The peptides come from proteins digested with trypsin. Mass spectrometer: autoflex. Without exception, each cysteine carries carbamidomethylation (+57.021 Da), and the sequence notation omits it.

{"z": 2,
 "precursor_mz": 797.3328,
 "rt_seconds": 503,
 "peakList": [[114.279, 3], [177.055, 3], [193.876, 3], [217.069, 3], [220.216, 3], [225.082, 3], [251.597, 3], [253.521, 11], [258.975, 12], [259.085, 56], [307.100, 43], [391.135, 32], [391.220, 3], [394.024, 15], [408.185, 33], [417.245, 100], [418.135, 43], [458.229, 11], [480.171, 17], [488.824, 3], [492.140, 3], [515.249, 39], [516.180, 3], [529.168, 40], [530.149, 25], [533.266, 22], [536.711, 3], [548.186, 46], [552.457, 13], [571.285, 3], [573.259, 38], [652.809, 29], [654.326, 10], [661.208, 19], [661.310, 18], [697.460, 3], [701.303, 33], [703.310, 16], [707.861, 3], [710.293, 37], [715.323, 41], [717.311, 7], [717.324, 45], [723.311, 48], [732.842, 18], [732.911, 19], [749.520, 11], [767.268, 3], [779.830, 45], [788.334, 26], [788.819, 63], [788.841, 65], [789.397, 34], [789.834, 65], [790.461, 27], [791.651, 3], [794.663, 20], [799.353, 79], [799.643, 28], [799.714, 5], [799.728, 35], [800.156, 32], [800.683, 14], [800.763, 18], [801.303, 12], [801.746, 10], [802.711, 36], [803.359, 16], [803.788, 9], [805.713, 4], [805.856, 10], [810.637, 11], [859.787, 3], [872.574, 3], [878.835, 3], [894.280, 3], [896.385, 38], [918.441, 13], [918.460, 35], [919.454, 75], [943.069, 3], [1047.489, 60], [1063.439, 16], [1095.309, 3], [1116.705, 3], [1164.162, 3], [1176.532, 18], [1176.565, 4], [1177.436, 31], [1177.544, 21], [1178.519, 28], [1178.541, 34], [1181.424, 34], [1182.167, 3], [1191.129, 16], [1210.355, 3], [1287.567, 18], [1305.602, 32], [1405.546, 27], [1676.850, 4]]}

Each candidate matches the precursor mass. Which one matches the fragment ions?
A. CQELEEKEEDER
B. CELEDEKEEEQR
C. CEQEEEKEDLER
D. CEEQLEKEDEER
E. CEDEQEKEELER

CEQEEEKEDLER, listed as C.

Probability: 0.99
Marked peaks:
* 417.245 = y3
* 418.135 = b3
* 515.249 = y4-NH3
* 529.168 = b4-H2O
* 530.149 = b4-NH3
* 652.809 = y10(2+)
* 661.310 = y5
* 710.293 = b11(2+)
* 717.324 = y11(2+)
* 788.334 = parent-H2O(2+)
* 788.819 = parent-NH3(2+)
* 789.397 = y6
* 918.460 = y7
* 1047.489 = y8
* 1176.532 = y9
* 1177.436 = b9
* 1177.544 = y9 13C
* 1287.567 = y10-NH3